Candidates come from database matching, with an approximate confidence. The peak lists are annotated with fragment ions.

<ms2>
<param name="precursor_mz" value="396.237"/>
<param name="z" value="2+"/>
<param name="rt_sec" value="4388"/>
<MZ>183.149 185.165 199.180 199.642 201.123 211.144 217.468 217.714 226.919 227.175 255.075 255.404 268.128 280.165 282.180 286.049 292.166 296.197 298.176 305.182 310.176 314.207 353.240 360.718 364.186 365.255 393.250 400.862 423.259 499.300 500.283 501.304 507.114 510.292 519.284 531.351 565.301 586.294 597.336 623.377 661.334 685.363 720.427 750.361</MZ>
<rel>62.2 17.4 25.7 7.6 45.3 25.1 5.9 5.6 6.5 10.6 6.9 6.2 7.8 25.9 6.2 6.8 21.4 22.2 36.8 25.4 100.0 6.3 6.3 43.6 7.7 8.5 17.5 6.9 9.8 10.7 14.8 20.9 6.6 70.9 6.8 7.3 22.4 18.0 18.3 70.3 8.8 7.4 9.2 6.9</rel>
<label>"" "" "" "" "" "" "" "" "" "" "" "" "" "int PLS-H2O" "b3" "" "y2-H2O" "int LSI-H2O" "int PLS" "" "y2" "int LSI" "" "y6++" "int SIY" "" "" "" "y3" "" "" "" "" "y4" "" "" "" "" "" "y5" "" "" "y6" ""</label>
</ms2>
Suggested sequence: APLSIYK, probability 0.99
Modifications: none
Chemical formula: C38H62N8O10
Intensity explained: 49%
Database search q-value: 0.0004
Species: Chlorobaculum tepidum

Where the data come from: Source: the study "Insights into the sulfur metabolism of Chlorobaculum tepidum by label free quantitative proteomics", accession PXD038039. Organism of origin: Chlorobaculum tepidum TLS. The sample: material: whole cell lysate; time: 40 hours post incubation. Digestion enzyme: trypsin. Precursor fragmentation: HCD.